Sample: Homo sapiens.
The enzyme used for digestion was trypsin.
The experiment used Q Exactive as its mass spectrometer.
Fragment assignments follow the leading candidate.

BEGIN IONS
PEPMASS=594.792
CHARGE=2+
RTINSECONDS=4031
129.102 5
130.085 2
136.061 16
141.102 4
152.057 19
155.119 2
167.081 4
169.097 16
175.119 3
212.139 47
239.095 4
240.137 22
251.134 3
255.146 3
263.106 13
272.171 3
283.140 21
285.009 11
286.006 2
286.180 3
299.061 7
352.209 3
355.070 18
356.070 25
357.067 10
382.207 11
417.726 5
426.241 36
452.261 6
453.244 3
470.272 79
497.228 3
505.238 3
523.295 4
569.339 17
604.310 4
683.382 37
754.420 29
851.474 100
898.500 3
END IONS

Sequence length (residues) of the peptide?
11 residues in total.

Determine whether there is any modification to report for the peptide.
Yes, the peptide is modified: phosphorylation on S2.

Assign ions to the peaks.
175.119 = y1, 272.171 = y2, 470.272 = y4, 569.339 = y5, 683.382 = y6, 754.420 = y7, 851.474 = y8, 426.241 = y8 2+, 255.146 = y2-NH3, 452.261 = y4-H2O, 453.244 = y4-NH3, 417.726 = y8-NH3 2+, 240.137 = b3-H3PO4, 141.102 = internal-PA-CO, 169.097 = internal-PA, 283.140 = internal-PAN, 382.207 = internal-PANV

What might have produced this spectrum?
- GS(+79.97)LPANVPTPR: 99%

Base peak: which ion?
Peak m/z 851.474 -> y8: the last 8 residues (PANVPTPR), charge 1+.

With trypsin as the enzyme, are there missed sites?
It has none.

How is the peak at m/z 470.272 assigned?
Peak at m/z 470.272, assigned y4: the last 4 residues (PTPR), charge 1+.